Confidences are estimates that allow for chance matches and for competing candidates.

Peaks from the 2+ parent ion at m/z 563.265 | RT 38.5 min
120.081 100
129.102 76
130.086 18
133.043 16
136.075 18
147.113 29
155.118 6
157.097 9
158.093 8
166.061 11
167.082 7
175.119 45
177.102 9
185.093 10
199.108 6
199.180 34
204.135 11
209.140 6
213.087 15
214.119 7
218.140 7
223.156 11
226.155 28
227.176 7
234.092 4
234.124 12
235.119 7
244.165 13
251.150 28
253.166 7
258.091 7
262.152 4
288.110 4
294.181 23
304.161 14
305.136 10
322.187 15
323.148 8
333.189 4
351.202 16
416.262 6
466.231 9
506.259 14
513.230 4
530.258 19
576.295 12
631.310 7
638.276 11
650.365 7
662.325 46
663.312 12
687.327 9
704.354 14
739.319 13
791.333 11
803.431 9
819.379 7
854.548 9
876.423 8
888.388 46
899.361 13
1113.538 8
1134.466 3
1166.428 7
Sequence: LLC(+57.02)TGDDFGK [0.99]
Mods: carbamidomethylation on C3; Formula: C48H76N12O17S; Calculated mass: 1124.5172 Da; Intensity explained: 36%; Backbone bonds with an ion: 7 of 9; Protein's organism: Mus musculus
Assignments: 120.08 is imm F; 129.10 is y1-H2O; 199.18 is a2; 147.11 is y1; 130.09 is y1-NH3; 351.20 is y3; 133.04 is imm C(cam); 739.32 is y7; 899.36 is y8; 638.28 is y6; 204.14 is y2; 466.23 is y4; 227.18 is b2

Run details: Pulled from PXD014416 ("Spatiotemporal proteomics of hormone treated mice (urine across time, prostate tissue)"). This one is from Mus musculus. Conditions of this sample: material: prostate; treatment: untreated; time: 8 weeks. Digestion: trypsin. These are HCD spectra acquired on Q Exactive.